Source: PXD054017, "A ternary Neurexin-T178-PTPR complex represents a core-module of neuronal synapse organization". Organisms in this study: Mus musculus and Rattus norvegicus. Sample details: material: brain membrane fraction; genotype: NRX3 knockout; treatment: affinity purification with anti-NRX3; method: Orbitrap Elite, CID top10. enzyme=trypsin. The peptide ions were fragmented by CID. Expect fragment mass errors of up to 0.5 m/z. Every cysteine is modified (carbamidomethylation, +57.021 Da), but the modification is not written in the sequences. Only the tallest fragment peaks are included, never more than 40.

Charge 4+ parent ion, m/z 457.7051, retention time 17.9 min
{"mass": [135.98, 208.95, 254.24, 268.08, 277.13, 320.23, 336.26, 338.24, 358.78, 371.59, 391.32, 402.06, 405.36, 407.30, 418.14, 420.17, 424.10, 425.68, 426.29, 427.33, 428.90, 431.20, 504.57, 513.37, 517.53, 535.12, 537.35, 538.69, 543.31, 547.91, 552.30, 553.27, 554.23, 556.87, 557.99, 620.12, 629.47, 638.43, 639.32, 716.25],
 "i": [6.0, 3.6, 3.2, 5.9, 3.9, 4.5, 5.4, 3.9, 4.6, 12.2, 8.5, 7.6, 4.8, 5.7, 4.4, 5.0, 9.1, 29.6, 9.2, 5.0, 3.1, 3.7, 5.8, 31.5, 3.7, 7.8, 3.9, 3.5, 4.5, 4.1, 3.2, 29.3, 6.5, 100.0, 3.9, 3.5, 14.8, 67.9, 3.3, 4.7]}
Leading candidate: HAESQYSS[+27.9949]EPDRTHR (prob. 55%); else HAESQYSSEPDRT[+27.9949]HR (prob. 25%); else something unlisted (prob. 20%)
Observed mass: 1826.791 Da
Labelled peaks (top candidate):
391.32 → y6++
513.37 → y8++
556.87 → y9++
371.59 → y9+++
638.43 → y10++
426.29 → y10+++
338.24 → b3
553.27 → b5
716.25 → b6
629.47 → y10-H2O++
320.23 → b3-H2O
135.98 → imm(Y)
554.23 → b5 isotope